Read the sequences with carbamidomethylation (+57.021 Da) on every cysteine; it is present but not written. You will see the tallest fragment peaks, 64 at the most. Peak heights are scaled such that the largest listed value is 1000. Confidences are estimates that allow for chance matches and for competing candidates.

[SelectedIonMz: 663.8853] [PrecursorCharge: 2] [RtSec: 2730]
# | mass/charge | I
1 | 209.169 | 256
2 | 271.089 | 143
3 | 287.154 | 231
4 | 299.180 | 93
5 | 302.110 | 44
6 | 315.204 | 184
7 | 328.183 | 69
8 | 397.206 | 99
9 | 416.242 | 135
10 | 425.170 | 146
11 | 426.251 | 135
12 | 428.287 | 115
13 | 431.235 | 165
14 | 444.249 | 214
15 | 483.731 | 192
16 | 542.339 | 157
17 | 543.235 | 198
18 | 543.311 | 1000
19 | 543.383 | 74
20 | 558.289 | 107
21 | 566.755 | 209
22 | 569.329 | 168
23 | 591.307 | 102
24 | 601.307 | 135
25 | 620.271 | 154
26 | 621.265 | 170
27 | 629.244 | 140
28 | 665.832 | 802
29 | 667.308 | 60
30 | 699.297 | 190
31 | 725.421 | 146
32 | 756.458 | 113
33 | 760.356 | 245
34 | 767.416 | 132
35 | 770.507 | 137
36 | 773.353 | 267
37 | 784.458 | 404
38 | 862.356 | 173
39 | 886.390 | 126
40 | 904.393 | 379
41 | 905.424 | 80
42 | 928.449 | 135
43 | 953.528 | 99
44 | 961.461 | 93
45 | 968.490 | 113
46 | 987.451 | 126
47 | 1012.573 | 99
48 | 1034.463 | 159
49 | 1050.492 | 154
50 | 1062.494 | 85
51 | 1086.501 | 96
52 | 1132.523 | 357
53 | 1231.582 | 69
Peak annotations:
315.204	b3
397.206	int. PAEV
444.249	b4
543.311	y5
558.289	b5
784.458	b7
1012.573	y9
Candidate: SKVENLIPAEVK
ID confidence: fairly confident
Source protein: DUF2797 domain-containing protein (SAMN05444388_101198, A0A1M6RII5); Taxon: Flavobacterium johnsoniae; Residues the ladder does not order: S1-V3, P8-K12

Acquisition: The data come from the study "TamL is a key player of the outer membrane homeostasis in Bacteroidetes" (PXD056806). This one is from Flavobacterium johnsoniae. Experimental condition: medium: CYE medium. Proteins were cut into peptides with trypsin. Instrument: timsTOF Pro.